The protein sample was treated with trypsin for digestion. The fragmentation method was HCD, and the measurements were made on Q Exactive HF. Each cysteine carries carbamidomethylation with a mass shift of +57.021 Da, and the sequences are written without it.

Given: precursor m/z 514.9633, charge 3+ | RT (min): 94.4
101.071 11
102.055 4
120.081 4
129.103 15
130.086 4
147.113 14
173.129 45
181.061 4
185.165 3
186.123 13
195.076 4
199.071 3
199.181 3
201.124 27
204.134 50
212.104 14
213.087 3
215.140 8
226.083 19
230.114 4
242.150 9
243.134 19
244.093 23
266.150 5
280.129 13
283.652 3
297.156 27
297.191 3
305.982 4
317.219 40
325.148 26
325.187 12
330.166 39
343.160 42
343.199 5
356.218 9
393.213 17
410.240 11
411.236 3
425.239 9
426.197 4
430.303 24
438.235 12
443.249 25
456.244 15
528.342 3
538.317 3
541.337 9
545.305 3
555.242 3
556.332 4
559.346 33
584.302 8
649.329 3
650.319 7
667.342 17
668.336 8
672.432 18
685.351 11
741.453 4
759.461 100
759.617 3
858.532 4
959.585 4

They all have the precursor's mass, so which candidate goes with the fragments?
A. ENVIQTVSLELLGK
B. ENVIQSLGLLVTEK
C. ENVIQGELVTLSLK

The answer is A, ENVIQTVSLELLGK. Matched b and y ions by option: 14 for A, 7 for B and 6 for C.

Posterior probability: 99%
Assignments: 759.46 -> y7 | 204.13 -> y2 | 173.13 -> int TV-CO | 343.16 -> b3 | 317.22 -> y3 | 330.17 -> int SLE | 559.35 -> y5 | 201.12 -> int TV | 325.15 -> b3-H2O | 443.25 -> int SLEL | 430.30 -> y4 | 244.09 -> b2 | 243.13 -> int LE | 226.08 -> b2-H2O | 672.43 -> y6 | 667.34 -> b6-H2O | 456.24 -> b4 | 129.10 -> y1-H2O | 147.11 -> y1 | 212.10 -> int QT-H2O | 186.12 -> y2-H2O | 325.19 -> int IQT-H2O | 438.24 -> b4-H2O | 101.07 -> Imm-Q | 685.35 -> b6 | 356.22 -> int LEL | 242.15 -> int IQ | 541.34 -> y5-H2O | 584.30 -> b5 | 215.14 -> int LE-CO | 343.20 -> int IQT | 230.11 -> int QT | 130.09 -> y1-NH3 | 102.06 -> a1 | 959.59 -> y9 | 741.45 -> y7-H2O | 858.53 -> y8